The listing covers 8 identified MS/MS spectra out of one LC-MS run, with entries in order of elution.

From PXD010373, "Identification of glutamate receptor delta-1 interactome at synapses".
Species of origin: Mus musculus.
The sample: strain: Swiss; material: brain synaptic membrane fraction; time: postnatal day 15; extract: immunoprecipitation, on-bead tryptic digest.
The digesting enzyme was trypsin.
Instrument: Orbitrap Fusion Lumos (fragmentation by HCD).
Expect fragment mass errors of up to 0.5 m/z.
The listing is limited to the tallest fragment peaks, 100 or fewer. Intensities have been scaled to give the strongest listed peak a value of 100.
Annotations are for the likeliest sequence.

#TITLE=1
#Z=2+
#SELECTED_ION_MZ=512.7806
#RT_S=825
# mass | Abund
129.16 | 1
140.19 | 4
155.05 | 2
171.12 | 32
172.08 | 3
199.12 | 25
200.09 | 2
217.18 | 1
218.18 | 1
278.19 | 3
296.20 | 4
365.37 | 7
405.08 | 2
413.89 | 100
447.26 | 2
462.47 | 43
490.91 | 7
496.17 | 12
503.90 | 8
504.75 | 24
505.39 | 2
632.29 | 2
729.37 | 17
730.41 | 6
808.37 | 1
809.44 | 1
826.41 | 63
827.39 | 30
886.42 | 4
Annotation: y8^2 413.89, y8 826.41, y9^2 462.47, a2 171.12, y8 M+1 827.39, b2 199.12, precursor-NH3^2 504.75, y7 729.37, precursor-H2O^2 503.90, y7 M+1 730.41, b3 296.20, b3-H2O 278.19, y8-NH3 809.44, y8-H2O 808.37
Putative peptide: TPPPSQGKGR
Posterior probability: 0.90
Neutral mass: 1023.547 Da

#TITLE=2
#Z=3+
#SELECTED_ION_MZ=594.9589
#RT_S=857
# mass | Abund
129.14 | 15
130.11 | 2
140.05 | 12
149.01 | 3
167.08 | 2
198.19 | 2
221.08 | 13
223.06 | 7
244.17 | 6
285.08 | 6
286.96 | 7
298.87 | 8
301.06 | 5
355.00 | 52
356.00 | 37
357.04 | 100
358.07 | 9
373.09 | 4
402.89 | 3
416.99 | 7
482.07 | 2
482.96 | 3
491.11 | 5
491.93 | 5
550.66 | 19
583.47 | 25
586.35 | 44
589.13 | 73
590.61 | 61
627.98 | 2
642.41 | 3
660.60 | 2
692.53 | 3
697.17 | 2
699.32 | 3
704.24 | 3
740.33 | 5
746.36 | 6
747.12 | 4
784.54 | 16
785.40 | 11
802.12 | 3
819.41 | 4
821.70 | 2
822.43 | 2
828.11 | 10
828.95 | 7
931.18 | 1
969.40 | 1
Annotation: precursor-H2O^3 589.13, b6 586.35, y15^2 784.54, y1-H2O 129.14, y16^2 828.11, y2 244.17, y13^2 692.53, b13-H2O^2 642.41, y12^2 627.98, b2-H2O 198.19
Putative peptide: KSPSEGTDEKANGTHPK
Posterior probability: 0.99
Neutral mass: 1781.855 Da

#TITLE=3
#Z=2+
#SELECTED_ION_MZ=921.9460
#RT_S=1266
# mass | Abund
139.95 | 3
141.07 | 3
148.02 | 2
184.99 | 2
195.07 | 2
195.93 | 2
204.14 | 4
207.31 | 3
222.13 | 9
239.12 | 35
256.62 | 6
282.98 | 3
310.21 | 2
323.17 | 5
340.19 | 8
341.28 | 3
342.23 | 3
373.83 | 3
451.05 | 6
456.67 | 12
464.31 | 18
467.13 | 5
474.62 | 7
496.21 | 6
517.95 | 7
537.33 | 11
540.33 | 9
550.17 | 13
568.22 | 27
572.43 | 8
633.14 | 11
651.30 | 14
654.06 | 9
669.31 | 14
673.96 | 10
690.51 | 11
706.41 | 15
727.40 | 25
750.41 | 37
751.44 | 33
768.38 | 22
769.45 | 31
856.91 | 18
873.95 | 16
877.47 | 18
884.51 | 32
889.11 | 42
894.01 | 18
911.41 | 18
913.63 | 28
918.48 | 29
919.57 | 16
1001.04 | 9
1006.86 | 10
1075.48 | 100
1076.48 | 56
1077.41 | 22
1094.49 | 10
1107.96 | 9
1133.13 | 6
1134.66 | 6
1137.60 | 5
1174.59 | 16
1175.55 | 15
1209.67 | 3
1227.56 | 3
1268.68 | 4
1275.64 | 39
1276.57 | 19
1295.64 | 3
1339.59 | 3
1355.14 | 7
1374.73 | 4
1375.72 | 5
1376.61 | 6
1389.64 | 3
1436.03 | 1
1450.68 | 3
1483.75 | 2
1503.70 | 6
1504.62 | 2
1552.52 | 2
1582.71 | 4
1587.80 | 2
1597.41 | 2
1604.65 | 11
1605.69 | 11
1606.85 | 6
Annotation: y10 1075.48, y10 M+1 1076.48, y12 1275.64, b7-H2O 750.41, b2 239.12, b5 568.22, b7 768.38, y12 M+1 1276.57, y8 877.47, y11 1174.59, y11 M+1 1175.55, b6-H2O 651.30, b6 669.31, b5-H2O 550.17, y15 1604.65, y15 M+1 1605.69, a5 540.33, b2-NH3 222.13, b3 340.19, b4-H2O 451.05, y14 1503.70, b3-NH3 323.17, y13 1374.73, b13 1339.59, b14-NH3 1450.68, y15-NH3 1587.80, y14 M+1 1504.62
Putative peptide: THTEVTVPTSNGDQTQK
Posterior probability: 0.99
Neutral mass: 1841.877 Da

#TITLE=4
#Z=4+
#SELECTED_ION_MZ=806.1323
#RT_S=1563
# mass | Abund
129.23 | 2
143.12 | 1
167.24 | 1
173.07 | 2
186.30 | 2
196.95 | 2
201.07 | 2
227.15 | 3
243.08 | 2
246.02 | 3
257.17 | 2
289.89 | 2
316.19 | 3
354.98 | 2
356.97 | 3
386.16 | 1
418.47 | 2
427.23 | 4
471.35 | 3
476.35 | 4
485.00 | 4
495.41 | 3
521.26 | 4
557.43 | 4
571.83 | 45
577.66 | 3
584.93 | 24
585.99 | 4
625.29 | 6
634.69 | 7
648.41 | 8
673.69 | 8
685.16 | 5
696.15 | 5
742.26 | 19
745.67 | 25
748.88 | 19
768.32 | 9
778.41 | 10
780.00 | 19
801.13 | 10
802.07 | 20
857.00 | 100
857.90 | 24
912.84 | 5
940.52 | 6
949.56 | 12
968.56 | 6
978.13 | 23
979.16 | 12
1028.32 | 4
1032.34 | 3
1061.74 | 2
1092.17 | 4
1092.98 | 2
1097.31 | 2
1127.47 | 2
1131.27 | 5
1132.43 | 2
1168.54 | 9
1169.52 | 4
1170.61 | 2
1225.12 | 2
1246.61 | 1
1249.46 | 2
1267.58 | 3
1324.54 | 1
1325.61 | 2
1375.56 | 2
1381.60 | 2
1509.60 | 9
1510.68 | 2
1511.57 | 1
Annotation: y17^2 857.00, y17^3 571.83, b10^2 584.93, y20^2 978.13, b6 742.26, y15^2 780.00, y19^2 949.56, b14 1509.60, b10 1168.54, y6 648.41, b8 968.56, b10 M+1 1169.52, y22^2 1092.17, b3 356.97, b11 1267.58, y2 246.02, b13 1381.60, y23^2 1127.47, b11-H2O 1249.46, b14 M+1 1510.68, b2 201.07, b12 1324.54
Putative peptide: VTREQQPEAEVGGQPGPSQDSTSHASDTVAR
Posterior probability: 0.99
Neutral mass: 3220.500 Da

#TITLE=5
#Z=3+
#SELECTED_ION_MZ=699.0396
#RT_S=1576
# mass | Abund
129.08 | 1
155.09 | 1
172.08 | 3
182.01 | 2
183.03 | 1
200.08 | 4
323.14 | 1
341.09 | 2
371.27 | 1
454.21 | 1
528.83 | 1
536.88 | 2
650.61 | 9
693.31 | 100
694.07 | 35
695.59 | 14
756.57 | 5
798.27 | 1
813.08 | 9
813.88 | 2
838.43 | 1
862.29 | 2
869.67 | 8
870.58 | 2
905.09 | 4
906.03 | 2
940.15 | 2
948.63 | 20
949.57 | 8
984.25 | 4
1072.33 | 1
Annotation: precursor-H2O^3 693.31, y17^2 948.63, b18^3 or y18-H2O^3 650.61, y14^2 813.08, y15^2 869.67, y13^2 756.57, y16^2 905.09, b2 200.08, y18^2 984.25, a2 172.08, y9^2 536.88, b4-NH3 341.09
Putative peptide: QASALIDRPAPHFERTASK
Posterior probability: 0.90
Neutral mass: 2094.097 Da

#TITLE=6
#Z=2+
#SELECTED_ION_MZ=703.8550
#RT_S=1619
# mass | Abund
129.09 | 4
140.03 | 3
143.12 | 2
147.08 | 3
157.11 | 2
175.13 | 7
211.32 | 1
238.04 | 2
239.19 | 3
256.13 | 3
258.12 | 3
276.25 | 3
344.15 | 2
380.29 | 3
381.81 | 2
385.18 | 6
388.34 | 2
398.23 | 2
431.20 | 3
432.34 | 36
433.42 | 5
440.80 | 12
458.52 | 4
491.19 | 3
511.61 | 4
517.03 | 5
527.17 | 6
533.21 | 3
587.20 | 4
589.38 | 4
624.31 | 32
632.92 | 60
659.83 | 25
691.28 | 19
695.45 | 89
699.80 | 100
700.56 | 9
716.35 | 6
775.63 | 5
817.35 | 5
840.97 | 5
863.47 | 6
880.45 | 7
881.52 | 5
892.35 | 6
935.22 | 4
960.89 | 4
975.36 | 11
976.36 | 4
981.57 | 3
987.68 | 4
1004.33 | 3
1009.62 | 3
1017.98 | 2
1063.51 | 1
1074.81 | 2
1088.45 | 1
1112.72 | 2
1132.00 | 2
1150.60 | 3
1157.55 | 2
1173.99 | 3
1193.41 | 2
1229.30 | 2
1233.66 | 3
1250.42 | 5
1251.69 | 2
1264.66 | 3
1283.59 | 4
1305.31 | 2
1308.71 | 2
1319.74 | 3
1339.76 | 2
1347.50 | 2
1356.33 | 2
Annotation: y11^2 632.92, y3 432.34, y12-H2O^2 or y12-NH3^2 659.83, y7^2 440.80, b10 975.36, y1 175.13, y7 880.45, y6-NH3 716.35, y7-NH3 863.47, b6 527.17, y7 M+1 881.52, y3 M+1 433.42, b10 M+1 976.36, y10-NH3 1150.60, y11 1264.66, y2 276.25, b5-H2O 380.29, y8 1009.62, y2-H2O 258.12, b2 143.12, b5 398.23, y1-H2O 157.11, y9-NH3 1063.51
Putative peptide: AAPSAEFSVDRTR
Posterior probability: 0.99
Neutral mass: 1405.695 Da

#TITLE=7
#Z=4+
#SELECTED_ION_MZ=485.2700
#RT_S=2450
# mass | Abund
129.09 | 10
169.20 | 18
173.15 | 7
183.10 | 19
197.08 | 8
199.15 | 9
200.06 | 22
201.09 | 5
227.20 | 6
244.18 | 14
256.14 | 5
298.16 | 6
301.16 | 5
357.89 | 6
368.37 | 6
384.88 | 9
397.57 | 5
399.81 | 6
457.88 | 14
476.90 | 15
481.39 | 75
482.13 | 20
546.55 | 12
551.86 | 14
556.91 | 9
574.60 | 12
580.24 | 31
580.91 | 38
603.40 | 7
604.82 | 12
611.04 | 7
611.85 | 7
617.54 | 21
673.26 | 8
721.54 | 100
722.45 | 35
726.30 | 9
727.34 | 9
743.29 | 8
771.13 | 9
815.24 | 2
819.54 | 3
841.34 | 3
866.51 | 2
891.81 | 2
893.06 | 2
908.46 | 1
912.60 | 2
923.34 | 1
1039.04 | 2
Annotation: y13^2 721.54, y10^2 580.24, b2 200.06, b2-NH3 183.10, y9^2 551.86, y14^2 771.13, y12^2 673.26, y9^3 368.37, b3 301.16, y7-NH3 841.34
Putative peptide: AQTPVPGKGPFGRDELLR
Posterior probability: 0.90
Neutral mass: 1937.051 Da

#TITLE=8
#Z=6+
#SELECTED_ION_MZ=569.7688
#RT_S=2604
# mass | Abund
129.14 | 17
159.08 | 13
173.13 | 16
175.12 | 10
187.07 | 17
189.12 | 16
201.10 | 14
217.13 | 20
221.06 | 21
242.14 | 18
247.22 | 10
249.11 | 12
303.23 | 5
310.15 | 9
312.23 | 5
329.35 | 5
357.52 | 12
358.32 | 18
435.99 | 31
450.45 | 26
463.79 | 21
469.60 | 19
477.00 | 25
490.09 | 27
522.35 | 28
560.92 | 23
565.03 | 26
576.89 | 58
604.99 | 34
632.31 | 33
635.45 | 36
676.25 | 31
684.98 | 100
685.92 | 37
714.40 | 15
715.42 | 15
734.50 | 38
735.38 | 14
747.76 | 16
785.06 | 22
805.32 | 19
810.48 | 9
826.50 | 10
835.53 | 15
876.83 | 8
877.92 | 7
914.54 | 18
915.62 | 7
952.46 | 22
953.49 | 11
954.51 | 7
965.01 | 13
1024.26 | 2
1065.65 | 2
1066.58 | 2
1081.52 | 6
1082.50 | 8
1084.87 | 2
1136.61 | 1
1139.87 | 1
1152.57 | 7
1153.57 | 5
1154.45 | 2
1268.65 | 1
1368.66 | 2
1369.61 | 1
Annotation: y11^2 684.98, y9^2 576.89, b14^2 or y12^2 734.50, b11^2 604.99, y5 676.25, b15^3 522.35, y7^2 477.00, y7 952.46, y13^2 785.06, y6 805.32, b3-H2O 242.14, b18-H2O^2 914.54, b19-H2O^2 or y17-H2O^2 965.01, b2 159.08, y7 M+1 953.49, y1 175.12, y15^2 876.83, y9 1152.57, y8 1081.52, y9 M+1 1153.57, y2 303.23, a10 1024.26, y11 1368.66, y11 M+1 1369.61
Putative peptide: ASTPYNHHGSRDSGPPPSTVSEAEFEEIMKR
Posterior probability: 0.99
Neutral mass: 3412.569 Da